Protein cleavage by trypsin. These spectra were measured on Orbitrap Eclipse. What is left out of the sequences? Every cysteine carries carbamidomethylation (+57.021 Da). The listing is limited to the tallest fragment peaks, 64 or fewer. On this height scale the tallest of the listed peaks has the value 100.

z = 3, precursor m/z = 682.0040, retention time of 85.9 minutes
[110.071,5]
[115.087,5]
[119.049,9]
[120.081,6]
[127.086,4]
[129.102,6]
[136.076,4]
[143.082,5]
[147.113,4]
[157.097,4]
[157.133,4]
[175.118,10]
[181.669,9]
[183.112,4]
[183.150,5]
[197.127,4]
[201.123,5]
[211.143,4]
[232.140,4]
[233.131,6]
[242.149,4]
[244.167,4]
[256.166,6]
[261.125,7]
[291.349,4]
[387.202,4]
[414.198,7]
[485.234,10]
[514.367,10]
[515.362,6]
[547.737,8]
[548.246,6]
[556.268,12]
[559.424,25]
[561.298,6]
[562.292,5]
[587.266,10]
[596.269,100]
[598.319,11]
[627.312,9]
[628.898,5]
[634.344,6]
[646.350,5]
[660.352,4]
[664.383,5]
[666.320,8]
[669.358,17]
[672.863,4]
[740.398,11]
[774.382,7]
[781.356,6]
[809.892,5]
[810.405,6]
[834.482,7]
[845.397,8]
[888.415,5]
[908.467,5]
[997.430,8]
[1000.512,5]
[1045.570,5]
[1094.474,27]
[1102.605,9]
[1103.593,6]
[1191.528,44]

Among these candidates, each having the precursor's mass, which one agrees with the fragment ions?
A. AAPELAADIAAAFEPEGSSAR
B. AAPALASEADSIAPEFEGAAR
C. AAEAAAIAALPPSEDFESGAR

C = AAEAAAIAALPPSEDFESGAR.

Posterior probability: 99%
Ion assignments: {"a2": 115.087, "F immonium": 120.081, "b2": 143.082, "y1": 175.118, "internal LP-CO": 183.150, "internal LP": 211.143, "internal AAI": 256.166, "b5": 414.198, "b6": 485.234, "y10++": 547.737, "y11-H2O++": 587.266, "y11++": 596.269, "b7": 598.319, "y6": 666.320, "b8": 669.358, "b9": 740.398, "y7": 781.356, "y9": 997.430, "y10": 1094.474, "y11": 1191.528}